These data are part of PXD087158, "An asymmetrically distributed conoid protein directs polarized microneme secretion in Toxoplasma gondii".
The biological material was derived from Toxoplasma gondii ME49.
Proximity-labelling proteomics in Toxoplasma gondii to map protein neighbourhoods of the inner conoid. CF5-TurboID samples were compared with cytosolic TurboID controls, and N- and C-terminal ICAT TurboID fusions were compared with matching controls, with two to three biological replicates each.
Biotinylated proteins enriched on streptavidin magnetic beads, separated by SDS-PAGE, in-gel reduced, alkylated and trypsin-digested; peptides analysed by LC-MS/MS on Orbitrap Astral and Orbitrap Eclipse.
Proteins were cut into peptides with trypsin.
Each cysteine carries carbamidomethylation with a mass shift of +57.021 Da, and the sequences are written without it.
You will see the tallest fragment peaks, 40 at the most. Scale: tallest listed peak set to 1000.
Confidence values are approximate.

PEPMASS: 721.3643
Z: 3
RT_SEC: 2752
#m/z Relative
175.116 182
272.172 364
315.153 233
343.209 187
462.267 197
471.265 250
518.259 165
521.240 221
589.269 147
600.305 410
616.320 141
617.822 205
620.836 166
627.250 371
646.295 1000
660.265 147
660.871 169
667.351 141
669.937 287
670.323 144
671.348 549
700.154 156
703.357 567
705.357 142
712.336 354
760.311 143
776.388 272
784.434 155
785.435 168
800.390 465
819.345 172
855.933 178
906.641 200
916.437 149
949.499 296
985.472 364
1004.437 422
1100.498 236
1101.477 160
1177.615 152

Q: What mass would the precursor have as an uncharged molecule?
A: 2161.071 Da, calculated as (m/z − 1.00728) × 3.

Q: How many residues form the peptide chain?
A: The peptide has 20 residues.

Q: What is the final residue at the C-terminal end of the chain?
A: Arginine (R)

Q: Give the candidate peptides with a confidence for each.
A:
1. KSFVALTSDLDGQEAEQAPR, 99%

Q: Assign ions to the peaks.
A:
y_1	175.116
y_2	272.172
y_3	343.209
b_4	462.267
y_4	471.265
y_5	600.305
b_12++	617.822
y_6	671.348
y_7	800.390
b_9	949.499
y_9	985.472
y_10	1100.498
b_11	1177.615

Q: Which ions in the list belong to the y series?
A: y1, y2, y3, y4, y5, y6, y7, y9 and y10.

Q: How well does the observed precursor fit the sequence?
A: Theoretical m/z = 721.3623, thus error = +2.7 ppm.

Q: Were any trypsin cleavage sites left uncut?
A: Yes: after K1 (1 in all).